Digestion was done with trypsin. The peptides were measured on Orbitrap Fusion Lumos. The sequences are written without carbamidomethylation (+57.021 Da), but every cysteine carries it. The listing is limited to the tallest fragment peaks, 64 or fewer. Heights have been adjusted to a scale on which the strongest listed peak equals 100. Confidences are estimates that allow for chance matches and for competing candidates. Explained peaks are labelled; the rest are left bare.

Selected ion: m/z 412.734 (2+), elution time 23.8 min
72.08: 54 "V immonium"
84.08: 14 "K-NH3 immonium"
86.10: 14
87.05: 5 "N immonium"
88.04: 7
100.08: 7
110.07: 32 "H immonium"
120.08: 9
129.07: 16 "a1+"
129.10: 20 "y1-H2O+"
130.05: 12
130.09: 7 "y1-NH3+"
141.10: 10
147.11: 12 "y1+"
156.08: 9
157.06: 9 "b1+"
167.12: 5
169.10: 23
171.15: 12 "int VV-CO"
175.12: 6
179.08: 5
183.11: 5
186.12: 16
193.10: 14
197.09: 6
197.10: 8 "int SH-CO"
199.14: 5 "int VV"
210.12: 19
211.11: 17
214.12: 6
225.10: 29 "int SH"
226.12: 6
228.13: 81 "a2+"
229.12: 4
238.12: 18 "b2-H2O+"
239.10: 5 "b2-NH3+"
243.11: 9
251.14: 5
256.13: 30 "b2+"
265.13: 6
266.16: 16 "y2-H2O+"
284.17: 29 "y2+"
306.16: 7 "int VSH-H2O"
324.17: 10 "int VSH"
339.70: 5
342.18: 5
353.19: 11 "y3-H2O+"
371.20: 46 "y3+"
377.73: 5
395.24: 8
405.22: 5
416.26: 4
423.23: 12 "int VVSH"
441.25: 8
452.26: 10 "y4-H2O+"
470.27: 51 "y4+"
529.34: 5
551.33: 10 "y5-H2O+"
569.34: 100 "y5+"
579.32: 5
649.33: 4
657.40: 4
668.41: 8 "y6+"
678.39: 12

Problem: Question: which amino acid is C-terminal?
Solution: Lysine, written K.

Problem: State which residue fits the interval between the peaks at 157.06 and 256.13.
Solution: Measured gap 99.07 versus residue mass 99.07: a match to valine (V).

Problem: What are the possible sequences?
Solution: [Acetyl]-NVVVSHK
Probability: 85%